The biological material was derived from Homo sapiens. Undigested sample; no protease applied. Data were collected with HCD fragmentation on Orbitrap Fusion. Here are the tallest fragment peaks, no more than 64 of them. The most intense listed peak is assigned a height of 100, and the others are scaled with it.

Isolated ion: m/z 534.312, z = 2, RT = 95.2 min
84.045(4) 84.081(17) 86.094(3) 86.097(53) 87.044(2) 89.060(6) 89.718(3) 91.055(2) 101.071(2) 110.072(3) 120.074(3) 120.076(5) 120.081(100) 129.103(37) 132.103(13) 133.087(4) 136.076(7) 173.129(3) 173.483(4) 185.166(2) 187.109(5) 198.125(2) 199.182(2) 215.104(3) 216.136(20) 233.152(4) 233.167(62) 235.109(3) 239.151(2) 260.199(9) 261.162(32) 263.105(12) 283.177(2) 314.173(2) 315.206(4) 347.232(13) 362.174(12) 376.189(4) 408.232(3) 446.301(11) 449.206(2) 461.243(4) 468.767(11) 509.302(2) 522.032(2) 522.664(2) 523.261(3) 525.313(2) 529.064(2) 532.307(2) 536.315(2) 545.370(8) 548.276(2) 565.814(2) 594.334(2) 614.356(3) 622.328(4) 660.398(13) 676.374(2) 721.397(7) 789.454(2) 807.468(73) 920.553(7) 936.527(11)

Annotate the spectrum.
132.103: y1 | 260.199: y2 | 347.232: y3 | 446.301: y4 | 545.370: y5 | 660.398: y6 | 807.468: y7 | 920.553: y8 | 261.162: b2 | 408.232: b3 | 523.261: b4 | 622.328: b5 | 721.397: b6 | 936.527: b8 | 468.767: b8^2 | 789.454: y7-H2O | 233.167: a2 | 594.334: a5 | 525.313: precursor-H2O^2 | 187.109: int VS | 198.125: int SK-H2O | 215.104: int DV | 216.136: int SK | 235.109: int FD-CO | 263.105: int FD | 314.173: int DVV | 315.206: int VSK | 362.174: int FDV | 376.189: int LFD | 461.243: int FDVV | 84.081: immonium K-NH3 | 86.097: immonium L/I | 120.081: immonium F

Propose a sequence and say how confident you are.
1. FLFDVVSKI	near certain

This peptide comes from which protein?
Ras-related GTP-binding protein C (RRAGC, Q9HB90), residues 260 to 268 (shared; other genes: 1).

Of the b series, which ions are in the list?
b2, b3, b4, b5, b6 and b8.

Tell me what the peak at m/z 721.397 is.
The m/z 721.397 peak is b6, meaning the first 6 residues (FLFDVV), charge 1+.

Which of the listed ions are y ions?
y1, y2, y3, y4, y5, y6, y7 and y8.